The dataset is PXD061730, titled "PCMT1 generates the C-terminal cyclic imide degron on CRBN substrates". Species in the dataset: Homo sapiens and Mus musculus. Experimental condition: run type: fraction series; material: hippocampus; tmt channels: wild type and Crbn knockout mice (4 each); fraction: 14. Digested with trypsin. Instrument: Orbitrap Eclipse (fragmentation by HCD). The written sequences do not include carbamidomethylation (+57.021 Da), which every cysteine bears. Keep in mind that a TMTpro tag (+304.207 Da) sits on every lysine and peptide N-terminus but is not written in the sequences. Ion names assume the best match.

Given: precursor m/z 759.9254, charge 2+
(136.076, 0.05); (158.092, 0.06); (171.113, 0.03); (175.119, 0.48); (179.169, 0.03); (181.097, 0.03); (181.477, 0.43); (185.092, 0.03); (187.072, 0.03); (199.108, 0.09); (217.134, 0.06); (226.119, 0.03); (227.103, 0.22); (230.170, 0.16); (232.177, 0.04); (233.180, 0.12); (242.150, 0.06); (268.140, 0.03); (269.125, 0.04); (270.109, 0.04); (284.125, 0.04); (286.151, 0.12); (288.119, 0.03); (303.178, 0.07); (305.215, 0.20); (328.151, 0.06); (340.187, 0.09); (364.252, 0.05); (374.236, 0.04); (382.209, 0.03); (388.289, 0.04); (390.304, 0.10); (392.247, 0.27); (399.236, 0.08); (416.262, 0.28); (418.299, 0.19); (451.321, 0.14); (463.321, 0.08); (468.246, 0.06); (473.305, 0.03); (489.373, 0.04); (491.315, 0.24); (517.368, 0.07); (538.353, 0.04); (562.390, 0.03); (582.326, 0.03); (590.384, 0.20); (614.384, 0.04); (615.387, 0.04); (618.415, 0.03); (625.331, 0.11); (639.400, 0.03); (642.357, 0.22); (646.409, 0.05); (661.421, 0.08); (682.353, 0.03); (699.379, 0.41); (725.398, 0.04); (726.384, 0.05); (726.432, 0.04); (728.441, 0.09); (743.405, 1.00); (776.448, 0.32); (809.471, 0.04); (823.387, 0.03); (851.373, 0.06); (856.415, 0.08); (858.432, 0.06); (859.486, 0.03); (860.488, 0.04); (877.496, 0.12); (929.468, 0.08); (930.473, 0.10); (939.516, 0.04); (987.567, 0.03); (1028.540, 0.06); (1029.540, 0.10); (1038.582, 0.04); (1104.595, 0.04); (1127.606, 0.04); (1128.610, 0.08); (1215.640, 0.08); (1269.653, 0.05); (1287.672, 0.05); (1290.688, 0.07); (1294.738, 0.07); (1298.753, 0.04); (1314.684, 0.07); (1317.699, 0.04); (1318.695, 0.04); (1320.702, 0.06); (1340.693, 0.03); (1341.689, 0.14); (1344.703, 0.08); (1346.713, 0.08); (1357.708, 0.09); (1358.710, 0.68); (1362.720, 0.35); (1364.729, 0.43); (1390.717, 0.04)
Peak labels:
mz,ion
158.092,y1-NH3
175.119,y1
270.109,int(ADT-H2O)
286.151,y2-NH3
288.119,int(ADT)
303.178,y2
305.215,tag ion
328.151,int(TPE)
340.187,int(PEL)
364.252,a1
392.247,b1
399.236,y3-NH3
416.262,y3
463.321,a2
468.246,int(PELQ)
473.305,b2-H2O
491.315,b2
562.390,a3
590.384,b3
625.331,y5-NH3
642.357,y5
661.421,b4
725.398,y6-H2O
726.384,y6-NH3
743.405,y6
776.448,b5
858.432,y7
859.486,b6-H2O
877.496,b6
929.468,y8
930.473,y8 iso1
1028.540,y9
1127.606,y10
Candidate: SVVADTPELQR (firm, 99%)
PTMs: only the fixed ones
Monoisotopic mass: 1517.8374 Da
Precursor mass error: -0.8 ppm
Intensity explained: 44%
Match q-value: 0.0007
Neutral mass: 1517.836 Da
Order not fixed by the main ion series: P7-E8